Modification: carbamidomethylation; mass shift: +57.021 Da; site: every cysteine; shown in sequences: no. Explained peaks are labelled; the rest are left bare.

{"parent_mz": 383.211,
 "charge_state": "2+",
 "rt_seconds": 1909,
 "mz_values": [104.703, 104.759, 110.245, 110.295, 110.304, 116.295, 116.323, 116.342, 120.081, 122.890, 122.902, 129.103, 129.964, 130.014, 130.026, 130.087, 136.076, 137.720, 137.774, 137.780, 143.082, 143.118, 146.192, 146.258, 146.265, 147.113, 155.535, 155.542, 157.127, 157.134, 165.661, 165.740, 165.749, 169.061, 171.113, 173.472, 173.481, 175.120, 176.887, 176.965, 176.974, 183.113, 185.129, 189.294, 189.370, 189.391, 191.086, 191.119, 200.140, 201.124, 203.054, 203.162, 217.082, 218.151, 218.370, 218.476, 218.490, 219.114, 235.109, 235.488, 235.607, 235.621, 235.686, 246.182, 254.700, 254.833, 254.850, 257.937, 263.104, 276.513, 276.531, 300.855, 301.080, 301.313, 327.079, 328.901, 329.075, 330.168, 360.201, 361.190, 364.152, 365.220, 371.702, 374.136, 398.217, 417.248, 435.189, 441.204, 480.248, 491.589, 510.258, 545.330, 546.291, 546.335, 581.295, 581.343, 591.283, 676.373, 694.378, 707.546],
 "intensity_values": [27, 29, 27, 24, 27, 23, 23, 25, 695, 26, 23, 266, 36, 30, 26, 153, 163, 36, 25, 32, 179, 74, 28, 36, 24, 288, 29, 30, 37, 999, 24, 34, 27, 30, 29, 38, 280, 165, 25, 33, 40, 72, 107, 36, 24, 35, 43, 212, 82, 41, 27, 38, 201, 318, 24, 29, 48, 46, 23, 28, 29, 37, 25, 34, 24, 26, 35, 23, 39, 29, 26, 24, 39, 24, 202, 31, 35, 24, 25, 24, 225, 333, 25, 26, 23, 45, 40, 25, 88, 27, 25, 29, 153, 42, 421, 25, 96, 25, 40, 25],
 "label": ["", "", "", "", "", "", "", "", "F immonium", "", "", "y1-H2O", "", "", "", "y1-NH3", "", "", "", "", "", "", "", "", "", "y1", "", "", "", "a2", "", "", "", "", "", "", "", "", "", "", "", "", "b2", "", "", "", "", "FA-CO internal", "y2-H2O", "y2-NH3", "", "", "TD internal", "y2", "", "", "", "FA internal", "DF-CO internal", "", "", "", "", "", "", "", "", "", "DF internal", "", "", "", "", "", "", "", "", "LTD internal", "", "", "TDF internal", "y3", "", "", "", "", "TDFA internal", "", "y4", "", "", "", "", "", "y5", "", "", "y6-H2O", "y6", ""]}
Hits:
1. ALTDFAK - 0.99
PTMs: none
Organism: Nitratidesulfovibrio vulgaris
Measured neutral mass: 764.407 Da
Order not fixed by the main ion series: none

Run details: Material from Nitratidesulfovibrio vulgaris str. Hildenborough was analysed. The proteins underwent trypsin digestion. Instrument = Orbitrap Fusion; fragmentation = HCD.